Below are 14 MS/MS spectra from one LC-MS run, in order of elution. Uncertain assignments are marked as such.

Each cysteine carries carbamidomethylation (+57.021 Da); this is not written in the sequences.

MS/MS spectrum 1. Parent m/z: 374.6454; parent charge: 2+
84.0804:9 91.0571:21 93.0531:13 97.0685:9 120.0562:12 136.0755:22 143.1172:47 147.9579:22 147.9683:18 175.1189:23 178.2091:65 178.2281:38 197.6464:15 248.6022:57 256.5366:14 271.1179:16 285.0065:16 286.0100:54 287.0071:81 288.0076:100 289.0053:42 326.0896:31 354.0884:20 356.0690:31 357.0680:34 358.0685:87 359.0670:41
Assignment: unidentified

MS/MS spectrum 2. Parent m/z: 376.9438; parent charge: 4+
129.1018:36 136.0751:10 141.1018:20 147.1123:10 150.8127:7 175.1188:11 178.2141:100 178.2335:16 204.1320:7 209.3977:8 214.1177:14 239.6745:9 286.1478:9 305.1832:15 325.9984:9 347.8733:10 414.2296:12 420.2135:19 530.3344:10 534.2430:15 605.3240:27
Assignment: unassigned

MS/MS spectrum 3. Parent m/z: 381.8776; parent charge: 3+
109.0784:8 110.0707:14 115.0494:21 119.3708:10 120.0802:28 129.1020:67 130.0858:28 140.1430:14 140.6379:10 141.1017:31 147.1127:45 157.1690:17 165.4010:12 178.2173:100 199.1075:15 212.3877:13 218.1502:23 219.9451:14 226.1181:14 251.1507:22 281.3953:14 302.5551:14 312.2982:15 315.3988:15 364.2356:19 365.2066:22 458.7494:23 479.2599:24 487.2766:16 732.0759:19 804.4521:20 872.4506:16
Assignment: no peptide assigned

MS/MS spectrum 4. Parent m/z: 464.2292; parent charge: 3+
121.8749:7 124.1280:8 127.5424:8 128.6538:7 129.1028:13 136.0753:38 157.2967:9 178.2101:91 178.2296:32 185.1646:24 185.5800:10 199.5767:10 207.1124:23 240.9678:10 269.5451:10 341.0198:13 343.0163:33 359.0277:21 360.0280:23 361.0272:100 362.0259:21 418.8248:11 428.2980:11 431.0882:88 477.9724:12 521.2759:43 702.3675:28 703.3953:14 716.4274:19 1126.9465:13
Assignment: unknown

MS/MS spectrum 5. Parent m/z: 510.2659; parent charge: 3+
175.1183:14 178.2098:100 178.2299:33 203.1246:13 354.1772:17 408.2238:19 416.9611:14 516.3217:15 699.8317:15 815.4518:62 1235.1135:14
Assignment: GGDGINSIGGGQK(gg)VR 60% / something unlisted 40%
Assigned peaks: y1 = 175.1183, y3 = 516.3217, y7 = 815.4518, y7 2+ = 408.2238

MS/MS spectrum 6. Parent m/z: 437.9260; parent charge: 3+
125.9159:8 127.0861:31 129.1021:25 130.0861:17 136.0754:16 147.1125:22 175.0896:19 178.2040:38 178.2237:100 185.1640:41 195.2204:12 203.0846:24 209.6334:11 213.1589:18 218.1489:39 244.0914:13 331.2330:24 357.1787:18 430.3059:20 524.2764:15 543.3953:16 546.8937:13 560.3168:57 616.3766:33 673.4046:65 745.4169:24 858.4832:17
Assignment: LSK(gg)DPNIVIAK 95%
Assigned peaks: y1 = 147.1125, y2 = 218.1489, y3 = 331.2330, y4 = 430.3059, y5 = 543.3953, y1-H2O = 129.1021, y1-NH3 = 130.0861

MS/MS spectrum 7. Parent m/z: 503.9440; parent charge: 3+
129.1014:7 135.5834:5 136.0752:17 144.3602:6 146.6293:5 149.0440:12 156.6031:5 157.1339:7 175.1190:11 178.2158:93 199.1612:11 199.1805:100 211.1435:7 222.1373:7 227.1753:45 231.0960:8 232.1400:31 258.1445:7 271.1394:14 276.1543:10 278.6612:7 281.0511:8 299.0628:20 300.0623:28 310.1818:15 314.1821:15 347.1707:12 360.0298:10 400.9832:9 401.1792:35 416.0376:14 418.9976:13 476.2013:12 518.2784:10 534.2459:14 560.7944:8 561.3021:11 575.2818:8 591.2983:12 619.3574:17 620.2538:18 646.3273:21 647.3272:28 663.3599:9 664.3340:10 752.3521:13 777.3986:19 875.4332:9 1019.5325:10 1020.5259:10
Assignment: IIYTK(gg)SVDVTEK 95%
Assigned peaks: y2 = 276.1543, y5 = 591.2983, y7 = 777.3986, y8 = 1019.5325, y9 2+ = 560.7944, b2 = 227.1753, y1-H2O = 129.1014, y2-H2O = 258.1445, a2 = 199.1805, Imm-Y = 136.0752

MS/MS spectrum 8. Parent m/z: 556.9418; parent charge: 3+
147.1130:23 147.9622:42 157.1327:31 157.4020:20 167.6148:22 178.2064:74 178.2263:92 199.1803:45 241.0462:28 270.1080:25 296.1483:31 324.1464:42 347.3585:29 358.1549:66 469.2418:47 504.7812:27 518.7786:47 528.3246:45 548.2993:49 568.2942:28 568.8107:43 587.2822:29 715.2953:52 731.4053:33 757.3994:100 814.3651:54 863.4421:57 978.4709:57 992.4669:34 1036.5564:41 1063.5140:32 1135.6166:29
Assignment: no reliable match

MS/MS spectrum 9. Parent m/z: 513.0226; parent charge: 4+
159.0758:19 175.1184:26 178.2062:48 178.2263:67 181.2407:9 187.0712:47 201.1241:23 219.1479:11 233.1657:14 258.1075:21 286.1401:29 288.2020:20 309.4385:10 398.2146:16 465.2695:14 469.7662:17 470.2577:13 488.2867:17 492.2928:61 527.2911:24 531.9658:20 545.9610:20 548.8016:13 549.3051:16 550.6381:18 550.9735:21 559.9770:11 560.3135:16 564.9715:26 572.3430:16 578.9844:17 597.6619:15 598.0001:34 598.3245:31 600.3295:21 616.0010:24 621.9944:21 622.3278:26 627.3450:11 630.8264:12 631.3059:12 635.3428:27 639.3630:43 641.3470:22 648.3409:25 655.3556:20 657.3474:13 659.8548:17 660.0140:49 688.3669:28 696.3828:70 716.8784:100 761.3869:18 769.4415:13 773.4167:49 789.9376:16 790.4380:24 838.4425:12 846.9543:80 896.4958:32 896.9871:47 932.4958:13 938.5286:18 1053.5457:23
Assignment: none found

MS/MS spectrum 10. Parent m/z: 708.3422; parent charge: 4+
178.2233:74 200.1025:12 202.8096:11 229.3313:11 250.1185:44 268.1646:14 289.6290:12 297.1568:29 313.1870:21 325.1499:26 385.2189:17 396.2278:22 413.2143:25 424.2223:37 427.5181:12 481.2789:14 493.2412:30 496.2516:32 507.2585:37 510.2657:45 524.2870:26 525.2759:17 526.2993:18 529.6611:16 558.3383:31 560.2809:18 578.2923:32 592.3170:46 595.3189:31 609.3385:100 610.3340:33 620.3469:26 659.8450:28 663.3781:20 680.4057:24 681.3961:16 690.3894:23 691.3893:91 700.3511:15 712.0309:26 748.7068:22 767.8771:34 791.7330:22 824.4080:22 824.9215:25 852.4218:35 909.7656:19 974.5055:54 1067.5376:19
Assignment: no peptide assigned

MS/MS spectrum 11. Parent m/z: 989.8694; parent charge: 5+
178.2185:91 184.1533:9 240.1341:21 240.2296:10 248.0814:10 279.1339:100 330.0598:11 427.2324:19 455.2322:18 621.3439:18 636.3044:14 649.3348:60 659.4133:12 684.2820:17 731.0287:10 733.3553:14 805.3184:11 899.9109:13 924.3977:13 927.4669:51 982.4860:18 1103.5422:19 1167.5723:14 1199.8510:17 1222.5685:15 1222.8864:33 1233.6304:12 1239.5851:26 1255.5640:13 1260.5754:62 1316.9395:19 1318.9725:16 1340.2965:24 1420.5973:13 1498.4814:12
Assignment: none found

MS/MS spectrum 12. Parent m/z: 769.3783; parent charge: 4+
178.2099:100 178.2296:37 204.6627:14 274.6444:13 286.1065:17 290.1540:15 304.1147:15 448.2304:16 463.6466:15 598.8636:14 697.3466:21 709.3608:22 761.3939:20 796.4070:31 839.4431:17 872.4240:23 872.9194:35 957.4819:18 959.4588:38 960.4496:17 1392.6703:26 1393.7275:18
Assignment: no confident match

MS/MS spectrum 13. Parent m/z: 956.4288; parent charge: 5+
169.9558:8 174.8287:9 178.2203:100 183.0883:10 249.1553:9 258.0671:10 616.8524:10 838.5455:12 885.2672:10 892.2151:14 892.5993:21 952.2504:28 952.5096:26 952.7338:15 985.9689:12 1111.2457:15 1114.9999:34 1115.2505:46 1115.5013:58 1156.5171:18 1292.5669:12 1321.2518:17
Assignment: unidentified

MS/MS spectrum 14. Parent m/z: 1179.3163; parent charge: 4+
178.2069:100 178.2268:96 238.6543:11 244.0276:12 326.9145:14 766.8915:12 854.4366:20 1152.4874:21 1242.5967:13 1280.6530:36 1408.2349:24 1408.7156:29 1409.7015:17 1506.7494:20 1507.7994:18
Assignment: unknown

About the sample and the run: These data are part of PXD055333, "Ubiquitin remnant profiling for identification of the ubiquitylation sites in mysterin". Sampled organism(s): Homo sapiens. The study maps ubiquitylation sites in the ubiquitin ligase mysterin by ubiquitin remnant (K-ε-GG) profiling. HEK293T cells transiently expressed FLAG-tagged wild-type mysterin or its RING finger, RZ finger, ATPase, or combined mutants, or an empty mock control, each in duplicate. Recorded for this sample: strain: HEK293T; material: cells; extract: K-ε-GG ubiquitin remnant peptide enrichment. Protein digestion was performed with trypsin. Instrument used: Orbitrap Fusion Lumos. Fragmentation used: HCD.